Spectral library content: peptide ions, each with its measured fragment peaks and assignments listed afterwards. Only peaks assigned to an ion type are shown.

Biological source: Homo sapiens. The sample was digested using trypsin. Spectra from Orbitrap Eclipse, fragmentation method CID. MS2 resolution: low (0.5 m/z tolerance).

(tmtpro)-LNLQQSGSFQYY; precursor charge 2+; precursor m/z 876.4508
345.1 / 25 (y2)
418.3 / 43 (b1)
473.2 / 26 (y3)
620.3 / 23 (y4)
645.4 / 37 (b3)
764.3 / 22 (y6)
773.5 / 69 (b4)
851.3 / 53 (y7)
852.4 / 18 (y7 iso1)
901.6 / 84 (b5)
902.6 / 13 (b5 iso1)
979.4 / 49 (y8)
980.4 / 11 (y8 iso1)
988.6 / 40 (b6)
1017.7 / 18 (a7)
1045.6 / 20 (b7)
1107.5 / 21 (y9)
1132.7 / 57 (b8)
1279.7 / 100 (b9)
1280.6 / 10 (b9 iso1)
1334.7 / 53 (y11)
1335.6 / 9 (y11 iso1)
1407.8 / 77 (b10)
1408.8 / 16 (b10 iso1)
Confidence: 99%